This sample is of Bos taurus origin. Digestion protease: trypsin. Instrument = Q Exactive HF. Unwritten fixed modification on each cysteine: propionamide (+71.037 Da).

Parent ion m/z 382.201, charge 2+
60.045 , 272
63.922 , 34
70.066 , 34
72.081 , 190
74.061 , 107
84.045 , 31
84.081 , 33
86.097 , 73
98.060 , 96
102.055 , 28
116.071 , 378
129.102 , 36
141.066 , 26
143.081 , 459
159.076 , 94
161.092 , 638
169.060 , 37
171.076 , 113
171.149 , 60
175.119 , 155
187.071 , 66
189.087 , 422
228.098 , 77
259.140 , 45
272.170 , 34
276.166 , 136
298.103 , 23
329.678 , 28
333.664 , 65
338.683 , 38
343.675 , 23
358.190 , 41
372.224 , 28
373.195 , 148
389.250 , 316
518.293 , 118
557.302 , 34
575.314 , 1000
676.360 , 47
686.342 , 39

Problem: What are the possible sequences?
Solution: STGELTR
Confidence in the match: 0.99
Next best: none

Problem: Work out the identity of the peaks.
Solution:
575.314: y5
161.092: a2
189.087: b2
389.250: y3
60.045: a1
175.119: y1
373.195: precursor-H2O 2+
276.166: y2
518.293: y4
171.076: b2-H2O
74.061: immonium T
159.076: internal TG
228.098: b3-H2O
86.097: immonium L/I
187.071: internal GE
676.360: y6
259.140: y2-NH3
338.683: y6 2+
169.060: internal GE-H2O
557.302: y5-H2O
84.045: immonium E-H2O
102.055: immonium E
329.678: y6-H2O 2+
372.224: y3-NH3
141.066: internal TG-H2O

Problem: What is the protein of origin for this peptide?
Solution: Proline dehydrogenase (PRODH2, F1MZH9), residues 33 to 39.

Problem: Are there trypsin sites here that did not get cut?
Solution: No missed cleavages.